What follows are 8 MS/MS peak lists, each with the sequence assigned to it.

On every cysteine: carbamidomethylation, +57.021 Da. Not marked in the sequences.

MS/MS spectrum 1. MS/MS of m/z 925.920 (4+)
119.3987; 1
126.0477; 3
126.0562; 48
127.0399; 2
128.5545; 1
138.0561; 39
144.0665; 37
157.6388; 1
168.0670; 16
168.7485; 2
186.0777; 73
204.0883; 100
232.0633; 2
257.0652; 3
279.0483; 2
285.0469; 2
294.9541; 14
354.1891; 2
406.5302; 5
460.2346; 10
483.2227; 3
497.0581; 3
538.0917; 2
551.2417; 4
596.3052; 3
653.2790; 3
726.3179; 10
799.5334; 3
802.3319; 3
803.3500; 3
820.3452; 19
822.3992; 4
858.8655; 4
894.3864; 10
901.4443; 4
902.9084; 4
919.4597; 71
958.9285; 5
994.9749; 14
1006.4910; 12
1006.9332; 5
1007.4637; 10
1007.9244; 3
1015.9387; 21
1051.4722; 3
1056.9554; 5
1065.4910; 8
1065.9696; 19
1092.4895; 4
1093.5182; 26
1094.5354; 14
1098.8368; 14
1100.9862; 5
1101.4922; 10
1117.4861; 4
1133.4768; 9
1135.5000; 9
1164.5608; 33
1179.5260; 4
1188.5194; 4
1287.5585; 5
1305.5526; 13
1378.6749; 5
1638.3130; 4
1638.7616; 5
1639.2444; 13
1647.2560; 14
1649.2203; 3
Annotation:
460.23	y8(2+)
483.22	internal PGEQA
551.24	internal EFHH
596.31	y5
822.40	y7
901.44	y8-H2O
919.46	y8
994.97	y19(2+)
1006.49	y9
1093.52	y10
1094.54	b9-NH3
1164.56	y11
1378.67	y13
1638.76	y31-NH3(2+)
1647.26	y31(2+)
Best match: LHREFHHGPDPTDTAPGEQAQDVASSPPESSFQK with an M+1 precursor (fairly high, 85%)
Organism: Homo sapiens
Measured neutral mass: 3699.651 Da (M+1 peak)
Residues the ladder does not order: L1-R3, E4-A15, P16-Q21, D22-V23, P28-E29, S30-K34

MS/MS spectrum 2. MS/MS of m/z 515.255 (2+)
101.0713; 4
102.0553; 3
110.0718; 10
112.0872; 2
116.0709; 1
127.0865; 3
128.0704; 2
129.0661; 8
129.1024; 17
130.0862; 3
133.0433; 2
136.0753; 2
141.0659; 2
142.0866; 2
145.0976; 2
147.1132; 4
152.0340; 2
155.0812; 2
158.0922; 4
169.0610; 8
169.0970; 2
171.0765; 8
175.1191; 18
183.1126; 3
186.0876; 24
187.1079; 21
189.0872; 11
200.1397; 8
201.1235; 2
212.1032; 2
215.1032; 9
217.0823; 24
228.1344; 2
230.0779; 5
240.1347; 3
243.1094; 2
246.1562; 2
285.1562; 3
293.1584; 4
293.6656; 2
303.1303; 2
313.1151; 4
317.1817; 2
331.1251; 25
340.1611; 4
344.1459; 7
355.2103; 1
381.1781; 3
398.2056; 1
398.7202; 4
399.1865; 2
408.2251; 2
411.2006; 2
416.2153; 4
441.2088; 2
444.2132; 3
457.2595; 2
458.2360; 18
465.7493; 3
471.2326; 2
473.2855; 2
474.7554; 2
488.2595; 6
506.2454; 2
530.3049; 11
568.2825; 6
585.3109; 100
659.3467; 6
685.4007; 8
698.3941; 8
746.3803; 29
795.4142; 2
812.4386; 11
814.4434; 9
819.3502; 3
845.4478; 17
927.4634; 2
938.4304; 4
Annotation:
101.07	imm Q
112.09	imm R-NH3
158.09	y1-NH3
175.12	y1
189.09	a2
200.14	internal NL-CO
212.10	internal PN
217.08	b2
228.13	internal NL
230.08	internal DN
243.11	internal NQ
246.16	y2
293.16	y5(2+)
303.13	a3
313.12	b3-H2O
331.13	b3
340.16	internal PNQ
398.21	y7-NH3(2+)
411.20	internal PNQA
416.22	a4
444.21	b4
471.23	y4-NH3
488.26	y4
506.25	p-NH3(2+)
568.28	y5-NH3
585.31	y5
698.39	y6
795.41	y7-NH3
812.44	y7
927.46	y8
Best match: TDNLPNQAR with an M+1 precursor (fairly high, 90%)
Organism: Homo sapiens
Measured neutral mass: 1028.495 Da (M+1 peak)
Residues the ladder does not order: N6-Q7

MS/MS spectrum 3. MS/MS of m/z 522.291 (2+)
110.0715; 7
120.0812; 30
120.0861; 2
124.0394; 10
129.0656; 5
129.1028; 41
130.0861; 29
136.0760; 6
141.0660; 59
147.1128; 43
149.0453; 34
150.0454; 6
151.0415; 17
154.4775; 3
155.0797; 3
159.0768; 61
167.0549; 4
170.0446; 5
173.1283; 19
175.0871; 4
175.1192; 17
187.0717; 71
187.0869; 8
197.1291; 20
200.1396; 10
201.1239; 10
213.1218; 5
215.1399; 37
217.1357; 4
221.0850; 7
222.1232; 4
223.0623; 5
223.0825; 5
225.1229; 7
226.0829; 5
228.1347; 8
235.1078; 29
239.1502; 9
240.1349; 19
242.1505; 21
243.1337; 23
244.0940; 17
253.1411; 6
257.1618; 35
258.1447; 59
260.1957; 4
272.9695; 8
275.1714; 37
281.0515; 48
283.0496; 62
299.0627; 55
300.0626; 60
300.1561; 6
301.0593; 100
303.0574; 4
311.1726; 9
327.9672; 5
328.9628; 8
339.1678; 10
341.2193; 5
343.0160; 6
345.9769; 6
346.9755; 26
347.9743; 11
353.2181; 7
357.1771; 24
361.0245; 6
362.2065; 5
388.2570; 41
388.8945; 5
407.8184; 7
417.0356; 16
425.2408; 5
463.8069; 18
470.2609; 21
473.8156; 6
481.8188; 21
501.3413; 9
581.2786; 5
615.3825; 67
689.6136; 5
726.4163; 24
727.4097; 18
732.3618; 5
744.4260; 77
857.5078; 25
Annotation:
129.10	y1-H2O
130.09	y1-NH3
147.11	y1
159.08	a2
187.07	b2
257.16	y2-H2O
258.14	y2-NH3
275.17	y2
300.16	b3
341.22	internal NIL
357.18	internal IQ(deam)N
388.26	y3
470.26	internal IQ(deam)NI
501.34	y4
615.38	y5
744.43	y6
857.51	y7
Best match: GEIQ(deam)NILQK (fairly high, 95%)
Organism: Homo sapiens
Measured neutral mass: 1042.567 Da
Residues the ladder does not order: G1-E2

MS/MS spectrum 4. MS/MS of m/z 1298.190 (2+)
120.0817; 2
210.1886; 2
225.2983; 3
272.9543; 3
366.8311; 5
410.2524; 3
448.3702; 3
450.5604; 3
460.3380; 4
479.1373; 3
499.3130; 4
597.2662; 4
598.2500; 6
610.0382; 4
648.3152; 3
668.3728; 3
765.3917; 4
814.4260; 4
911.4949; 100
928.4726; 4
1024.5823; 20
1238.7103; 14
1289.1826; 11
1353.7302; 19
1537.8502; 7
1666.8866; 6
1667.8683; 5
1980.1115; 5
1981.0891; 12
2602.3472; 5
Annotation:
597.27	b7-H2O
598.25	b7-NH3
668.37	y12-H2O(2+)
814.43	y7
911.49	y8
928.47	b10
1024.58	y9
1238.71	y11
1289.18	p-NH3(2+)
1353.73	y12
1537.85	y14
1666.89	y15
1980.11	y18
Best match: EGNASGVSLLEALDTILPPTRPTDK with an M+1 precursor (fairly high, 90%)
Organism: Homo sapiens
Measured neutral mass: 2594.365 Da (M+1 peak)
Residues the ladder does not order: E1-V7, S8-L10, A12-L13, T15-I16, P19-K25

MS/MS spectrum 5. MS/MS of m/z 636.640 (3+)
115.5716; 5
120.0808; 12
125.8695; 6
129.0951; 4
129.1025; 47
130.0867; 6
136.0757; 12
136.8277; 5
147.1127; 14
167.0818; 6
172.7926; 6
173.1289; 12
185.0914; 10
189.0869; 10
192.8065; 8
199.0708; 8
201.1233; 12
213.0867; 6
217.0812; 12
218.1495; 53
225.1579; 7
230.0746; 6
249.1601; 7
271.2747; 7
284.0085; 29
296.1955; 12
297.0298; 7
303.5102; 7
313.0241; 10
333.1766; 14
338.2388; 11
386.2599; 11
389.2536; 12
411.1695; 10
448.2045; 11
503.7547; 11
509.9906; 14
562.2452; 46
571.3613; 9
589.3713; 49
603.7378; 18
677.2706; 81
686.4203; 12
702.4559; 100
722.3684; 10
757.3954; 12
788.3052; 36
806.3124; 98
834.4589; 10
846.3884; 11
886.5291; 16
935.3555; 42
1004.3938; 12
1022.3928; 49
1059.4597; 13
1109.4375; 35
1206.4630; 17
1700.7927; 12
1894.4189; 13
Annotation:
120.08	imm F
129.10	y1-H2O
130.09	y1-NH3
147.11	y1
167.08	internal PS-H2O
173.13	a2
185.09	internal PS
189.09	internal SE-CO
199.07	internal SE-H2O
201.12	b2
217.08	internal SE
218.15	y2
230.07	internal DN
296.20	b3-H2O
333.18	y3
389.25	internal LKF
448.20	y4
562.25	y5
571.36	b5-H2O
589.37	b5
603.74	y11(2+)
677.27	y6
702.46	b6
788.31	y7-H2O
806.31	y7
886.53	b8
935.36	y8
1004.39	y9-H2O
1022.39	y9
1109.44	y10
1206.46	y11
Best match: LSLKFLPSSEEDNDDAK (fairly high, 90%)
Organism: Homo sapiens
Measured neutral mass: 1906.898 Da
Residues the ladder does not order: L1-S2, L3-F5

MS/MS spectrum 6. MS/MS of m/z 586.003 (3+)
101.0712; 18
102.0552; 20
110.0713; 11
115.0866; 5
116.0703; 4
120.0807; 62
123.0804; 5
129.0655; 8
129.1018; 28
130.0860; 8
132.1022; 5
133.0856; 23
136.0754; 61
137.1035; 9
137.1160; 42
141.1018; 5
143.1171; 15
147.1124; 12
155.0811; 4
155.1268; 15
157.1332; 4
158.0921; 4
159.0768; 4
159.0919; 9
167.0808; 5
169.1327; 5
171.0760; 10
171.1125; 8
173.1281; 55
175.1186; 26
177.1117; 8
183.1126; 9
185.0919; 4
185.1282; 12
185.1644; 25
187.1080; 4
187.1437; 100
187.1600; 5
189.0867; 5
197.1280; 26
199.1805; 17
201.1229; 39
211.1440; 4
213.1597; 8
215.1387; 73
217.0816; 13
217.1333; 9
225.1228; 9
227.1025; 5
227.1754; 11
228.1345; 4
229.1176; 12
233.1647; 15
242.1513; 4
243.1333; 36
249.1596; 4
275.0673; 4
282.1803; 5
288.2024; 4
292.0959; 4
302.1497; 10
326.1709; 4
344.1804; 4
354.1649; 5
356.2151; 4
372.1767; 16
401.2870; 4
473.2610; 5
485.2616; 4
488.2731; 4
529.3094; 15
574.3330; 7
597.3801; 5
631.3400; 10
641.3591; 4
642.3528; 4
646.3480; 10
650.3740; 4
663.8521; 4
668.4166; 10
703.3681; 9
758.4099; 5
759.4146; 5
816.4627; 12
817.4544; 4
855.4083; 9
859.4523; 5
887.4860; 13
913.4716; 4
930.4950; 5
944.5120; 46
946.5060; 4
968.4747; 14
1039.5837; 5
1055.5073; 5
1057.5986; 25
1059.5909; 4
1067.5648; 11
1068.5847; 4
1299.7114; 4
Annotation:
102.06	imm E
158.09	y1-NH3
175.12	y1
187.14	a2
197.13	b2-H2O
215.14	b2
242.15	internal LGA
326.17	b3-H2O
344.18	b3
354.16	internal EIE-H2O
356.22	internal LEI
372.18	internal EIE
485.26	internal LEIE
529.31	y10(2+)
574.33	y5
641.36	y12-H2O(2+)
650.37	y12(2+)
703.37	y6
816.46	y7
887.49	y8
944.51	y9
1039.58	y10-H2O
1057.60	y10
1299.71	y12
Best match: TLEIEILGALEKEAAR (high, 99%)
Organism: Homo sapiens
Measured neutral mass: 1754.987 Da
Residues the ladder does not order: T1-L2, E5-I6, K12-A15

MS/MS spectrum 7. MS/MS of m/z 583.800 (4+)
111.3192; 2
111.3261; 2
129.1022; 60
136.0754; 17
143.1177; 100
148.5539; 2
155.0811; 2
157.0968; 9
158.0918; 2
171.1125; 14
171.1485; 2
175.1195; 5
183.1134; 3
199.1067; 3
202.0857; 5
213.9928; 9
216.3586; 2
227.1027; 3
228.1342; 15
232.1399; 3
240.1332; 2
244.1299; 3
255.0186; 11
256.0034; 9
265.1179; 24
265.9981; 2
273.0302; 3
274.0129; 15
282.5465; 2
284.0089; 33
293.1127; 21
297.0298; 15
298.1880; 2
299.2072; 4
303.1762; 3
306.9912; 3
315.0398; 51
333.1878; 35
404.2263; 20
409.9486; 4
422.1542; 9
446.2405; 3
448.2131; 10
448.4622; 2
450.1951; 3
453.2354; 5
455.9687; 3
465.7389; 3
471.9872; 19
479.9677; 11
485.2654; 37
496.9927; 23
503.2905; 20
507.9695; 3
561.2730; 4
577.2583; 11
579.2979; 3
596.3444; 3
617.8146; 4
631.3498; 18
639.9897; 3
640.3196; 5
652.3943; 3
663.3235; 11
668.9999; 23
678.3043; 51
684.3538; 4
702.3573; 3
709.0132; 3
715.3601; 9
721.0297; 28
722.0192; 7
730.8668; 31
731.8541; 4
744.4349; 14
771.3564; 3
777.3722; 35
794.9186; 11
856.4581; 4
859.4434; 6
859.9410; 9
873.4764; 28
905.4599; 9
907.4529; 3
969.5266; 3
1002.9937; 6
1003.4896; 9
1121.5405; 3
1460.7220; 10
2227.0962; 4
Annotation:
143.12	a2
158.09	y1-NH3
171.11	b2
175.12	y1
228.13	b3
244.13	internal GVS
333.19	y3
448.21	y4
453.24	y8(2+)
561.27	y10(2+)
577.26	y5
579.30	p-NH3(4+)
617.81	y11(2+)
639.99	y18(3+)
640.32	y18(3+) isotope
669.00	y19(3+)
678.30	y6
684.35	internal PELSEK
721.03	y21(3+)
730.87	y13(2+)
777.37	y7
794.92	y14(2+)
905.46	y8
907.45	y17-NH3(2+)
1002.99	y19(2+)
1003.49	y19(2+) isotope
1121.54	y10
1460.72	y13
Best match: GIGVSSNGAKPELSEKVTEDGTR with an M+1 precursor (fairly high, 90%)
Organism: Homo sapiens
Measured neutral mass: 2331.171 Da (M+1 peak)
Residues the ladder does not order: G1-I2, S6-A9, P11-E12, S14-E15, G21-T22

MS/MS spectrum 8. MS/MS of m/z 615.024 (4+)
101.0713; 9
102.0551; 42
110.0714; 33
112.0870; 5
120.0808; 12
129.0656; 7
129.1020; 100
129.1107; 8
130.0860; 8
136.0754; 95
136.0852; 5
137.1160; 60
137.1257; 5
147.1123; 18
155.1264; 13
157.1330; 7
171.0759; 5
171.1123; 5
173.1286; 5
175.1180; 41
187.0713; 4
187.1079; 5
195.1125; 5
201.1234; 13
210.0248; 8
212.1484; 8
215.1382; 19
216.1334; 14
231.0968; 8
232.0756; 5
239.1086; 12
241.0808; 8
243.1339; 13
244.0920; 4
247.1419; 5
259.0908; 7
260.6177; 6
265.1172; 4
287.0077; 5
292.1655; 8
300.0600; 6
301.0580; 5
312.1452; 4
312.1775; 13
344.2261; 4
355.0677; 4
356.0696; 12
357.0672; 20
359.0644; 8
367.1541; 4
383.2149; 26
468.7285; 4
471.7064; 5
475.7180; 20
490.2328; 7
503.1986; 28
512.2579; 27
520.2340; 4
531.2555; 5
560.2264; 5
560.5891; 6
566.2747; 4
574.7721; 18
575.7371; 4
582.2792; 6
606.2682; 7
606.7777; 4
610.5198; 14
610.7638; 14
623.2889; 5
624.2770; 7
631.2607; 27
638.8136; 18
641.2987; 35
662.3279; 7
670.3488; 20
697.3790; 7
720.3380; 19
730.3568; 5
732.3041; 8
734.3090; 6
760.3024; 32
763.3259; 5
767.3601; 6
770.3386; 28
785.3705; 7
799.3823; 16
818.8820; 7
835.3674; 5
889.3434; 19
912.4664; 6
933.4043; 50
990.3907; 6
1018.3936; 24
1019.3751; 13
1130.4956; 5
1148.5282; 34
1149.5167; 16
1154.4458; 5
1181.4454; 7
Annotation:
101.07	imm Q
102.06	imm E
110.07	imm H
112.09	imm R-NH3
136.08	imm Y
175.12	y1
216.13	internal KS
231.10	internal EE-CO
232.08	b2
241.08	internal EE-H2O
244.09	internal DQ
259.09	internal EE
292.17	internal YK
312.15	y5-H2O(2+)
312.18	y2
344.23	internal KSK
383.21	y3
503.20	b4
512.26	y4
531.26	y8(2+)
560.23	internal CRDQ
574.77	y9(2+)
606.27	b14(3+)
610.52	p-H2O(4+)
610.76	p-NH3(4+)
623.29	y5-H2O
624.28	y5-NH3
631.26	b5
638.81	y10(2+)
641.30	y5
720.34	y11(2+)
732.30	a6
760.30	b6
770.34	y6
835.37	b13-H2O(2+)
889.34	b7
933.40	y7
990.39	a8
1018.39	b8
1148.53	y9
1181.45	b9
Best match: ACRDQEEEYKSKYEEEAHR (high, 99%)
Organism: Homo sapiens
Measured neutral mass: 2456.067 Da
Residues the ladder does not order: A1-C2, R3-D4

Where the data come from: The sample was sourced from Homo sapiens. The digesting enzyme was trypsin. The fragments were produced by HCD.